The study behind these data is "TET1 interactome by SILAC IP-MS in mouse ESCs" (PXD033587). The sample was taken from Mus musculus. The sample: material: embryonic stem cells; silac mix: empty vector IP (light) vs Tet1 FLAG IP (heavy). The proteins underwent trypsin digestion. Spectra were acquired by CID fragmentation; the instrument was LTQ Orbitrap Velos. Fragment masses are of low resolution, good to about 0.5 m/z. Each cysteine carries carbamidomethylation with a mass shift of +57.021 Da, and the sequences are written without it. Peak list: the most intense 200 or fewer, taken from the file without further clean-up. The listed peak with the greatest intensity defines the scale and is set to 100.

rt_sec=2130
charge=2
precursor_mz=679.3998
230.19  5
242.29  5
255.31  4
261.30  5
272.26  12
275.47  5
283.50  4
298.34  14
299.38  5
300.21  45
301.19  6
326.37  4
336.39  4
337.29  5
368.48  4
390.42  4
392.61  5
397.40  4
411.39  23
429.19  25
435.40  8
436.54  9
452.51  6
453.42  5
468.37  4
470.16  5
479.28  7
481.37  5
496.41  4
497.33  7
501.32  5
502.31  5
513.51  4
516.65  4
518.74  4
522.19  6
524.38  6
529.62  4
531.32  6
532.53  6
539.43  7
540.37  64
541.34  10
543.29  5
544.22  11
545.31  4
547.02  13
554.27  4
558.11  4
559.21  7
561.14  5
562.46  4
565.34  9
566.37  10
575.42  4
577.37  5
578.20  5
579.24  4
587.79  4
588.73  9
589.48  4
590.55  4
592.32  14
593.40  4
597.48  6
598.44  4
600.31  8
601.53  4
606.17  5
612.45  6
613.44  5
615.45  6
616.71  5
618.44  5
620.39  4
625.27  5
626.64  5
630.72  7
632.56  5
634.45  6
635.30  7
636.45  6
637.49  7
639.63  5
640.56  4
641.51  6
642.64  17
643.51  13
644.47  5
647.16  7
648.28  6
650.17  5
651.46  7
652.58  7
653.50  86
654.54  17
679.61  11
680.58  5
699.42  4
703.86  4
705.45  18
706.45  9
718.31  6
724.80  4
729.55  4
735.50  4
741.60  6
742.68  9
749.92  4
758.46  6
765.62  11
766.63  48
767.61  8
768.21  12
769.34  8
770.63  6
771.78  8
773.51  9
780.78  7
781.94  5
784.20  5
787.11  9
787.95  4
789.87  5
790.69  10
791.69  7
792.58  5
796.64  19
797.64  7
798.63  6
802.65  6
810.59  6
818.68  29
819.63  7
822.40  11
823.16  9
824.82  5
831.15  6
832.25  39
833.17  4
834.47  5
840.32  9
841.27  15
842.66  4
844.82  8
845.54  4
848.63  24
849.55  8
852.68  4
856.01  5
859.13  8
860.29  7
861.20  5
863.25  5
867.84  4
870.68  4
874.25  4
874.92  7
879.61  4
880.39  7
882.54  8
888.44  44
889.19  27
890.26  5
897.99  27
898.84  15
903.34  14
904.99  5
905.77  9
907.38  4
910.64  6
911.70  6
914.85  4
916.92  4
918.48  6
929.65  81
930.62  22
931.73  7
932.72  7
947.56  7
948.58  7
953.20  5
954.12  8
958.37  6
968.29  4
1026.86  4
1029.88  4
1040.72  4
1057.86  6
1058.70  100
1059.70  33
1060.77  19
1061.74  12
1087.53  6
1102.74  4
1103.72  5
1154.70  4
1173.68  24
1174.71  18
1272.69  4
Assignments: a2+ at 272.26, y2+ at 298.34, b2+ at 300.21, y3+ at 411.39, b3+ at 429.19, y4+ at 540.37, y4+ iso1 at 541.34, b4+ at 592.32, b4+ iso1 at 593.40, y5+ at 653.50, y5+ iso1 at 654.54, b5+ at 705.45, b5+ iso1 at 706.45, y6+ at 766.63, y6+ iso1 at 767.61, y7+ at 929.65, y7+ iso1 at 930.62, b7+ at 947.56, y8-H2O+ at 1040.72, y8+ at 1058.70, y8+ iso1 at 1059.70, b9+ at 1173.68, b9+ iso1 at 1174.71
Ranking: {"LWEYLLELLR(+10)": "very strong"}
Formula: C60[13C]6H102N10[15N]4O16; Calculated monoisotopic mass: 1356.7681 Da; Precursor error: +12.5 ppm; Matched intensity: 35%; Backbone bonds with an ion: 8 of 9; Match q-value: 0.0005; Organism: Mus musculus; Observed mass: 1356.785 Da